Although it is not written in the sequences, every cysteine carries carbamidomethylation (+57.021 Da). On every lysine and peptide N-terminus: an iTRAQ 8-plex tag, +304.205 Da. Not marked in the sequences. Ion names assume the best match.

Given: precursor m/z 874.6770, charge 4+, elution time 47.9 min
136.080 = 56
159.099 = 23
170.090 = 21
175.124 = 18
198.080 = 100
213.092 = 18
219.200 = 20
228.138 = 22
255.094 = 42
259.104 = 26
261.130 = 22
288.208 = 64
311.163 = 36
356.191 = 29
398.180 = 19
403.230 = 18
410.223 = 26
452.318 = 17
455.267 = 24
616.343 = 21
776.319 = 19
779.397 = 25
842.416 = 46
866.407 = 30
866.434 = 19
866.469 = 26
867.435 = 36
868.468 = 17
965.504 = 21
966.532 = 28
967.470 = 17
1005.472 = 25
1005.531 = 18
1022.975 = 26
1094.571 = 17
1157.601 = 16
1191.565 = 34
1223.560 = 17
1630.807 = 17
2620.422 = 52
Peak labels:
y8 1191.565
b13 1630.807
Proposed sequence: LAESSVLDTHSGEIDGEPYWYYEYLVR (uncertain); alternatively FGGGTQNREVGNEIEEIGRGANSGSNASDIR (outside chance)
Neutral mass: 3494.679 Da

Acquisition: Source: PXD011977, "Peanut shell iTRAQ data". This one is from Arachis hypogaea. Proteomic identification and quantitation of peanut shells under different treatment conditions. Samples were iTRAQ-labelled, pooled into two multiplexed sets, and each set was separated into high-pH reversed-phase fractions analysed by LC-MS/MS. Experimental condition: run type: fraction series; material: shell; extract: high-pH reversed-phase peptide fraction; itraq channels: mixed treatment conditions. Digested with trypsin. The instrument was TripleTOF 5600.